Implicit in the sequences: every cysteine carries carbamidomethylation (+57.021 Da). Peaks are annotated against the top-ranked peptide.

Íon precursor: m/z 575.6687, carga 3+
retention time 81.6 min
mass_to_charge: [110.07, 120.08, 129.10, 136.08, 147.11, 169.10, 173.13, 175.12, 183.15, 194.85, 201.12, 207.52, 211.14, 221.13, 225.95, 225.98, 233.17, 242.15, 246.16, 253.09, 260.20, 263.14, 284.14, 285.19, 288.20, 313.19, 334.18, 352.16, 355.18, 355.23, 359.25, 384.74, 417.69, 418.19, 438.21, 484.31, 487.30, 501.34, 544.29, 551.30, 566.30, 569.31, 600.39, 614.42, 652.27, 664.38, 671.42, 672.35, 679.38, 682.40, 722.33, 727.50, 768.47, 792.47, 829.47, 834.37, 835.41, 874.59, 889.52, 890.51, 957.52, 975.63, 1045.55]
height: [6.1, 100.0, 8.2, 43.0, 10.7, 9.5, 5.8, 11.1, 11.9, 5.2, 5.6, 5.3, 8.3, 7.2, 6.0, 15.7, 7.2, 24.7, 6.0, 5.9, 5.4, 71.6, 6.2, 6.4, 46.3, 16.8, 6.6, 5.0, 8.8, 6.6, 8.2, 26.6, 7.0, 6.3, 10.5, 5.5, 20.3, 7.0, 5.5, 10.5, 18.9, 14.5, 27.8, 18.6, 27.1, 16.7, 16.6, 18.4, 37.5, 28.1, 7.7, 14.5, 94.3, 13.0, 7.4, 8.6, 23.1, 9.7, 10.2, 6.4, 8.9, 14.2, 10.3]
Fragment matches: 175.12 y(1), 246.16 y(2), 359.25 y(3), 487.30 y(4), 600.39 y(5), 671.42 y(6), 768.47 y(7), 384.74 y(7)^2+, 211.14 b(2), 569.31 b(5), 682.40 b(6), 829.47 b(7), 957.52 b(8), 551.30 b(5)-H2O, 664.38 b(6)-H2O, 183.15 a(2), 169.10 internal PA, 242.15 internal IQ, 313.19 internal AIQ, 355.18 internal PWA, 120.08 imm F
Best candidate: LPWATLFQPAIQLAR (99%)
PTMs: none
Theoretical neutral mass: 1723.9774 Da
Share of listed intensity explained: 46%
Bond coverage: 11 of 14
Neutral mass: 1723.984 Da
Residues whose order the peaks leave open: L1-P2, W3-T5

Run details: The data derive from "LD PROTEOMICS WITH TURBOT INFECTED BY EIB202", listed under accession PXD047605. The material is from Scophthalmus maximus. Recorded for this sample: material: liver lipid droplets; time: 48 hours post-injection; treatment: PBS injection (control). For digestion, trypsin was used. Fragmentation: HCD; instrument: Q Exactive HF.